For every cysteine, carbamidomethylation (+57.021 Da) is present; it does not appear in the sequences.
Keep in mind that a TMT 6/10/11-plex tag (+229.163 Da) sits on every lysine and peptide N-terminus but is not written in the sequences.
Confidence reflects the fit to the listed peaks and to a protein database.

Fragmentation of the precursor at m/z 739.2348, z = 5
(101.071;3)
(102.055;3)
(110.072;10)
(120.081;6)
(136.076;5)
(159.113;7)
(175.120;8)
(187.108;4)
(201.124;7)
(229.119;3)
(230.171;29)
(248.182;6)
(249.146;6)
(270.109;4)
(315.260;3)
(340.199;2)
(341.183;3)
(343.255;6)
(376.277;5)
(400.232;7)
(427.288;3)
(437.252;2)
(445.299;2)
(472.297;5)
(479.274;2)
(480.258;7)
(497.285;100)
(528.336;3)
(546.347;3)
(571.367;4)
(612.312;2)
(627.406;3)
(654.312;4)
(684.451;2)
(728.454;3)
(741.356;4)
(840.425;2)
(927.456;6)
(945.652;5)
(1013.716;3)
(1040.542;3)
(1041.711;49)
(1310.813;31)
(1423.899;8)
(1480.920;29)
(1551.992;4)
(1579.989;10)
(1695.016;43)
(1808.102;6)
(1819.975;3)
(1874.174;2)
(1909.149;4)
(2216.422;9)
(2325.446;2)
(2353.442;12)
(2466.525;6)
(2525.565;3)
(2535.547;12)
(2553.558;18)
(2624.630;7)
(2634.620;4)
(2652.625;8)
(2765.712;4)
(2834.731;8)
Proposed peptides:
1) IEVIKPGDLGVDLTSKLSVISVEDPPQR [99%]
PTMs: only the fixed ones
Elemental formula: C157[13C]12H286N37[15N]3O50
Calculated mass: 3691.1380 Da
Backbone bonds with an ion: 23 of 27
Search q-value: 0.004
Protein: Electron transfer flavoprotein subunit beta (ETFB, P38117)
Location: 206-233
Measured neutral mass: 3691.138 Da
Stretches of unproven order: P6-D8, S15-K16, P26-Q27
Explained peaks:
- 101.071: imm Q
- 102.055: imm E
- 159.113: int(SV-CO)
- 175.120: y1
- 187.108: int(SV)
- 201.124: int(LS)
- 229.119: int(EV)
- 230.171: intact tag
- 249.146: y4^2+
- 270.109: int(PGD)
- 315.260: a1
- 343.255: b1
- 400.232: y3
- 427.288: int(SK-H2O)
- 445.299: int(SK)
- 472.297: b2
- 479.274: y4-H2O
- 480.258: y4-NH3
- 497.285: y4
- 528.336: int(TSK-H2O)
- 546.347: int(TSK)
- 571.367: b3
- 612.312: y5
- 684.451: b4
- 741.356: y6
- 840.425: y7
- 927.456: y8
- 1013.716: a5
- 1040.542: y9
- 1041.711: b5
- 1310.813: b8
- 1423.899: b9
- 1480.920: b10
- 1551.992: a11
- 1579.989: b11
- 1695.016: b12
- 1808.102: b13
- 1909.149: b14
- 2325.446: a16
- 2353.442: b16
- 2466.525: b17
- 2525.565: a18
- 2535.547: b18-H2O
- 2553.558: b18
- 2624.630: a19
- 2634.620: b19-H2O
- 2652.625: b19
- 2765.712: b20
- 2834.731: b21-H2O

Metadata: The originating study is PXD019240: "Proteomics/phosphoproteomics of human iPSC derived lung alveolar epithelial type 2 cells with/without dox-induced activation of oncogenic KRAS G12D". Derived from Homo sapiens. Recorded for this sample: strain: iPSC line with NKX2-1 GFP and SFTPC tdTomato reporters; material: iPSC-derived alveolar epithelial type 2 cells; genotype: doxycycline-inducible KRAS G12D in AAVS1; extract: whole proteome; tmt mix: doxycycline vs vehicle. Digestion protease: trypsin. What were the spectra measured on? Q Exactive HF-X. The peak lists were processed by MaxQuant, which moves fragments of known charge to their 1+ m/z.